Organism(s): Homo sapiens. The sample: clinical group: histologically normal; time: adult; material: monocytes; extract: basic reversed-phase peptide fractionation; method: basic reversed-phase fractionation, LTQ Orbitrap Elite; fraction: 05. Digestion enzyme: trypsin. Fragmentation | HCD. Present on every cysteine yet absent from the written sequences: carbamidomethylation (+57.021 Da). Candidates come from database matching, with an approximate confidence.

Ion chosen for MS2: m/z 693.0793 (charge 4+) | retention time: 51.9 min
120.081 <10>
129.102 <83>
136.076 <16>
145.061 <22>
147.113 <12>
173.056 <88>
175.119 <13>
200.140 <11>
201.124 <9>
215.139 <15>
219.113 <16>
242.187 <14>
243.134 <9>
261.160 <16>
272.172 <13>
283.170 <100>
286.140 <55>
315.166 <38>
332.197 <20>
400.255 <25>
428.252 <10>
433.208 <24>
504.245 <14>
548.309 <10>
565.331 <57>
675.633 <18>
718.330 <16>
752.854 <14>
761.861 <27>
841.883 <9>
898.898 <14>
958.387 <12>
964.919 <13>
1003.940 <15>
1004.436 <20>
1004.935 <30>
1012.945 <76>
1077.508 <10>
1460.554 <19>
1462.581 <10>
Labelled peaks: 175.119 [y1 +R] | 272.172 [y2 +P] | 565.331 [y4 +HR] | 283.170 [y4++] | 761.861 [y12++] | 841.883 [y13++ +C] | 898.898 [y14++ +N] | 1012.945 [y16++ +PM] | 675.633 [y16+++] | 718.330 [y17+++ +K] | 173.056 [b1 +[Carbamyl]-E] | 286.140 [b2 +L] | 433.208 [b3 +F] | 504.245 [b4 +A] | 548.309 [y4-NH3] | 752.854 [y12-H2O++] | 1003.940 [y16-H2O++] | 1004.436 [y16-NH3++] | 145.061 [a1] | 219.113 [internal FA] | 242.187 [internal LK] | 261.160 [internal LF] | 332.197 [internal LFA] | 120.081 [F immonium] | 1004.935 [y16-NH3++ 13C]
Sequence: [Carbamyl]-ELFALKPMNCPGHCLMFDHRPR
Conf.: very high
PTMs: carbamylation on the N-terminus; Molecular formula: C120H185N37O31S4; Mass error: -1.4 ppm; Intensity explained: 71%; Bond coverage: 12 of 21; Source protein: Threonine--tRNA ligase 1, cytoplasmic (TARS1, P26639); Position in protein: 404-425; Organism: Homo sapiens; Neutral mass: 2768.288 Da; Order not shown by the fragments: P7-M8, P11-D18, H19-R20